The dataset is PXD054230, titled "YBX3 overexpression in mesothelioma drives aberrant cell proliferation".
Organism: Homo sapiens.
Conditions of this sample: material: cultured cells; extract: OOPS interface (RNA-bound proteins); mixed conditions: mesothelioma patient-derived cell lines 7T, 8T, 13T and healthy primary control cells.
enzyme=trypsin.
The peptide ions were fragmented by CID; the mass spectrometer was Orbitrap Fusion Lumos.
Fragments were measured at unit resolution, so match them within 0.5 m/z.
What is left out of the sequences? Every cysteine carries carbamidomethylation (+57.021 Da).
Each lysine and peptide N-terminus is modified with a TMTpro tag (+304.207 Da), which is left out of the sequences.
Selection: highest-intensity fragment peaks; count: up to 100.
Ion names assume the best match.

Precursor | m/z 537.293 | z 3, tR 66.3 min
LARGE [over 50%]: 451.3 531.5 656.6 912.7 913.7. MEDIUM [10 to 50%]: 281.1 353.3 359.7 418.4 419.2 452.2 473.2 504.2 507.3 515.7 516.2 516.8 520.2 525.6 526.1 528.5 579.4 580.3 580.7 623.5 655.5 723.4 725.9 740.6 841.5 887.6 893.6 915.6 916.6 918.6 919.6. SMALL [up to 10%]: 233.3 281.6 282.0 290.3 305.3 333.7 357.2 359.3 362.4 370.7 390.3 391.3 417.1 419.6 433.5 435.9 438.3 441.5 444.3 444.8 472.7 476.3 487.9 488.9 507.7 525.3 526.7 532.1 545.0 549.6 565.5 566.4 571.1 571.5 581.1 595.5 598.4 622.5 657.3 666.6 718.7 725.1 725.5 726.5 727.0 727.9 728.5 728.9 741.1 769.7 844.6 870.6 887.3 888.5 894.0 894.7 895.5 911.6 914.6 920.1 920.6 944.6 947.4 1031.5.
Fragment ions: 451.3 y1, 579.4 y2, 723.4 y4, 870.6 y5, 740.6 b3, 887.3 b4, 444.3 b4^2, 944.6 b5, 473.2 b5^2, 1031.5 b6, 516.2 b6^2, 507.3 b6-H2O^2, 531.5 parent-H2O^3, 452.2 y1 M+1
Candidate: QCFFGSQK
How sure: 99%
Molecular formula: C60[13C]14H114N14[15N]4O19S
Monoisotopic mass: 1608.8579 Da
Intensity explained: 24%
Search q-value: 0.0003
Protein match: Fibronectin type III domain-containing protein 3B (FNDC3B, Q53EP0)